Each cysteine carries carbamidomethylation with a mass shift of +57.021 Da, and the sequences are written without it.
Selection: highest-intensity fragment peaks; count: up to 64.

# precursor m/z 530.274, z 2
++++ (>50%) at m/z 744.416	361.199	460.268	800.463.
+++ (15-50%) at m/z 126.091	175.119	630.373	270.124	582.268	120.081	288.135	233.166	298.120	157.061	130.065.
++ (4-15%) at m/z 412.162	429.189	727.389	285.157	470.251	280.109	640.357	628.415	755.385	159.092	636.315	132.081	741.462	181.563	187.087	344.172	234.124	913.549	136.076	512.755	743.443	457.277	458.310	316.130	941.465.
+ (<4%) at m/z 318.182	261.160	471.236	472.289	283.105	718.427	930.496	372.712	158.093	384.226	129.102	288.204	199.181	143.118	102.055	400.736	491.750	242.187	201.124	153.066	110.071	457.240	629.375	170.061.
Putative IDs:
- EWNK(+42.01)VWR (confident)
Modified residues: acetylation on K4 | Theoretical neutral mass: 1058.5298 Da | Bond coverage: 6 of 6 | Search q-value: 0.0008 | Protein match: Transcriptional regulatory protein SIN3 (SIN3, P22579) | Organism: Saccharomyces cerevisiae | Neutral mass: 1058.533 Da
Fragment annotation: 102.055 [a1], 126.091 [immonium K(ac)-NH3], 143.118 [immonium K(ac)], 158.093 [y1-NH3], 159.092 [immonium W], 175.119 [y1], 285.157 [int(NK(+42.01))], 288.135 [a2], 298.120 [b2-H2O], 316.130 [b2], 344.172 [y2-NH3], 361.199 [y2], 372.712 [y5++], 384.226 [int(NK(+42.01)V)], 412.162 [b3-H2O], 457.240 [y6-NH3++], 460.268 [y3], 471.236 [int(WNK(+42.01))], 582.268 [b4-H2O], 630.373 [y4], 727.389 [y5-NH3], 744.416 [y5], 930.496 [y6]

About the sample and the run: Source organism: Saccharomyces cerevisiae. Conditions of this sample: material: cells; medium: medium lacking leucine and uracil. Proteolysis: trypsin. Fragmentation by HCD; spectra measured on Orbitrap Eclipse.